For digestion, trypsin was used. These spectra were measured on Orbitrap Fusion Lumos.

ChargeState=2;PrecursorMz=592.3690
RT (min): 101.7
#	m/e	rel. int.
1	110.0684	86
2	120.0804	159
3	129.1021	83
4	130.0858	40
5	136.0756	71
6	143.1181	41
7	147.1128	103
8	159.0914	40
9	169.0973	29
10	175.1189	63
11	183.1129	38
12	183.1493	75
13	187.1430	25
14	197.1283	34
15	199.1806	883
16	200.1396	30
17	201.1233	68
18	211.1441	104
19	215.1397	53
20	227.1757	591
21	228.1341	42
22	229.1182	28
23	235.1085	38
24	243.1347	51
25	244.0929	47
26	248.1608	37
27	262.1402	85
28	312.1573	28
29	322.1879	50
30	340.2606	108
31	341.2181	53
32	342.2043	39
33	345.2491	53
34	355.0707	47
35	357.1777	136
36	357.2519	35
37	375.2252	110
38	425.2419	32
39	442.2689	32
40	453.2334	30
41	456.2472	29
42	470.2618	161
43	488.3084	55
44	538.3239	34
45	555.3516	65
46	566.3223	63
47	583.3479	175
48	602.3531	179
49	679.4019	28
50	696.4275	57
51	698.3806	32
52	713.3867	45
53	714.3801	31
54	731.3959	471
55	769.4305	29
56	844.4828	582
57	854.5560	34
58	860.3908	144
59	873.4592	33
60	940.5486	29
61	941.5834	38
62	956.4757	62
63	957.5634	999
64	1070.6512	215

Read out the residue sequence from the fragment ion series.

Precursor at m/z 592.3690 and 2+, hence neutral mass 1182.723 Da.

y series | from C-terminus | start H2O + H+ (19.018):
y1 147.1128: +128.0950 = K
y2 262.1402: +115.0274 = D
y3 375.2252: +113.0850 = L/I
y4 488.3084: +113.0832 = L/I
y5 602.3531: +114.0447 = N
y6 731.3959: +129.0428 = E
y7 844.4828: +113.0869 = L/I
y8 957.5634: +113.0806 = L/I
y9 1070.6512: +113.0878 = L/I
What is left from the last y ion to MH+: 113.08 = L/I

Starting from a proton (1.007), the b series reads from the N-terminus:
b2 227.1757: +226.1684 = perhaps L/I + L/I
b3 340.2606: +113.0849 = L/I
b(n) 696.4275: +356.1669 = a gap that this step does not resolve

Matched to ILLIENLLDK, 1182.722 Da calc. Telling L from I takes more than these masses.

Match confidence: 99%
Ion assignments:
957.5634 → y8
199.1806 → a2
227.1757 → b2
844.4828 → y7
731.3959 → y6
1070.6512 → y9
602.3531 → y5
470.2618 → int LIEN
357.1777 → int IEN
375.2252 → y3
340.2606 → b3
147.1128 → y1
262.1402 → y2
129.1021 → y1-H2O
201.1233 → int LD-CO
696.4275 → b6
488.3084 → y4
215.1397 → int IE-CO
341.2181 → int NLL
243.1347 → int IE
244.0929 → int EN
713.3867 → y6-H2O
228.1341 → int NL
130.0858 → y1-NH3
342.2043 → int LLD
200.1396 → int NL-CO
456.2472 → int NLLD
679.4019 → b6-NH3
229.1182 → int LD